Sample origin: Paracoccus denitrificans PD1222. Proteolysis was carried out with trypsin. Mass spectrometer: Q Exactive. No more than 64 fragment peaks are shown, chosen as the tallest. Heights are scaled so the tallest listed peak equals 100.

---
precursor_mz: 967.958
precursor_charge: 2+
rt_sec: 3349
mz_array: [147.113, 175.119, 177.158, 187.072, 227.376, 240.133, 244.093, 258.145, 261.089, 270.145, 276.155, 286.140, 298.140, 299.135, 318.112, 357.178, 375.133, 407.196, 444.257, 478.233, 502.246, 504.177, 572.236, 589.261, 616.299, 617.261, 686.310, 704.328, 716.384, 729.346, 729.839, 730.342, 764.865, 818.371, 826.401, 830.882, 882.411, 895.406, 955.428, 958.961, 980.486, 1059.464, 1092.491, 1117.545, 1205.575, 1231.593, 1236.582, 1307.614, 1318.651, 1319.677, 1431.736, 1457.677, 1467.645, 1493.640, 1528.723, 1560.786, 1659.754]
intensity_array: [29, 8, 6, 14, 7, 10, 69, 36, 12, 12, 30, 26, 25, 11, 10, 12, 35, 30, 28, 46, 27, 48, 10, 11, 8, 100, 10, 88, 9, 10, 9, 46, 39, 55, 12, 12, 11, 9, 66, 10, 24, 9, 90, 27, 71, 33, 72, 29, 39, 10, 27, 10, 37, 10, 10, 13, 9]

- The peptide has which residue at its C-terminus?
  It is lysine (K).

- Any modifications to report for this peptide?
  No modification to report.

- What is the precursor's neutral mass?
  (m/z − 1.00728) × 2 = 1933.901 Da.

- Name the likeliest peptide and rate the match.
  1) DAGMELIIHHNPEAMEK [0.99]

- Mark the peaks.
  y1 = 147.113 | y2 = 276.155 | y3 = 407.196 | y4 = 478.233 | y6 = 704.328 | y7 = 818.371 | y8 = 955.428 | y9 = 1092.491 | y10 = 1205.575 | y11 = 1318.651 | y12 = 1431.736 | y13 = 1560.786 | b2 = 187.072 | b3 = 244.093 | b4 = 375.133 | b5 = 504.177 | b6 = 617.261 | b7 = 730.342 | b9 = 980.486 | b10 = 1117.545 | b11 = 1231.593 | b11^2 = 616.299 | b13 = 1457.677 | b13^2 = 729.346 | b14 = 1528.723 | b14^2 = 764.865 | b15 = 1659.754 | y2-H2O = 258.145 | y5-H2O = 589.261 | y6-H2O = 686.310 | precursor-H2O^2 = 958.961 | internal ME = 261.089 | internal PEA = 298.140 | internal GME = 318.112

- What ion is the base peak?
  At m/z 617.261 the ion is b6, which denotes the first 6 residues (DAGMEL), charge 1+.

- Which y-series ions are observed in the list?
  y1, y2, y3, y4, y6, y7, y8, y9, y10, y11, y12 and y13.

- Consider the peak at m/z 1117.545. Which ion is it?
  Identity of m/z 1117.545: b10 - the first 10 residues (DAGMELIIHH), charge 1+.

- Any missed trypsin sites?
  No site was missed.